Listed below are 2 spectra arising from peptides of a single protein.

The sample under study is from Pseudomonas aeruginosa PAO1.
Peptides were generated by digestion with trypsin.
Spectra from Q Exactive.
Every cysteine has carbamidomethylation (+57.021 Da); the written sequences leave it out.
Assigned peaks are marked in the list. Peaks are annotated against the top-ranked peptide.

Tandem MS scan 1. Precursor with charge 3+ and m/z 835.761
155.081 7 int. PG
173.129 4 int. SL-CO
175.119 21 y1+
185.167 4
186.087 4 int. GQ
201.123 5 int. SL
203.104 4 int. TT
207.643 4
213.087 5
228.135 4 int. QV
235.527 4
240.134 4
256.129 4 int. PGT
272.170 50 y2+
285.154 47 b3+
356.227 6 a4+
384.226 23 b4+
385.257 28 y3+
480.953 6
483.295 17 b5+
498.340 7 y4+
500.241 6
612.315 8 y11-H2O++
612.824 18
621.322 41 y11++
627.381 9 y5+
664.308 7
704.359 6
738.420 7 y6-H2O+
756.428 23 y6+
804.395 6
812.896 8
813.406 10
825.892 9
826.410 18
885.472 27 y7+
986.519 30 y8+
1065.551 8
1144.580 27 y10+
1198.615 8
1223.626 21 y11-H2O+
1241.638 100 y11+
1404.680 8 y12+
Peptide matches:
1. VGQVVSLESTTYPGTTEEELLPR | 99%

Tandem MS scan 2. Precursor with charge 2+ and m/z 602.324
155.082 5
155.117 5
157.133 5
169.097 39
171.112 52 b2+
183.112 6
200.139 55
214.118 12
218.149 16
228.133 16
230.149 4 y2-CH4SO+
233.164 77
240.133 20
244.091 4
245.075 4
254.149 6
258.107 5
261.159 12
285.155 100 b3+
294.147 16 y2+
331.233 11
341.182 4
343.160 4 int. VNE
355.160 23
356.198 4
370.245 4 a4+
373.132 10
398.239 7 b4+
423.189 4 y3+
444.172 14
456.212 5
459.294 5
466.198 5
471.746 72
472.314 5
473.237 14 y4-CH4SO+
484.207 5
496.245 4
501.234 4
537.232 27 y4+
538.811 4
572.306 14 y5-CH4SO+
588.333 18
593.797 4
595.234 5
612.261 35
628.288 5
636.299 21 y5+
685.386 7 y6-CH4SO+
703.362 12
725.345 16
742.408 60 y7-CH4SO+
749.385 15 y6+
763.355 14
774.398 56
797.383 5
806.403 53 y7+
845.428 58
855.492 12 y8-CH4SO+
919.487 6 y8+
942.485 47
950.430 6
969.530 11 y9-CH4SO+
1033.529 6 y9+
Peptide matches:
1. AVNIGLVNEM[Oxidation]K | 99%
Another precursor seems to contribute: FLPAADEQIAK, 2+, precursor 601.82. Ions: y2+ 218.15, b2+ 261.16, y3+ 331.23, y4+ 459.29, y5+ 588.33, y6+ 703.36, y7+ 774.40, y8+ 845.43, y9+ 942.49

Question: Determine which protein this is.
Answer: UDP-N-acetyl-D-glucosamine 6-dehydrogenase (wbpA, G3XD94).

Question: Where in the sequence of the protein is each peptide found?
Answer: VGQVVSLESTTYPGTTEEELLPR (124-146), AVNIGLVNEMK (226-236).

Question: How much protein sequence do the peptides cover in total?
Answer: 34 of the 436 residues, or 8%.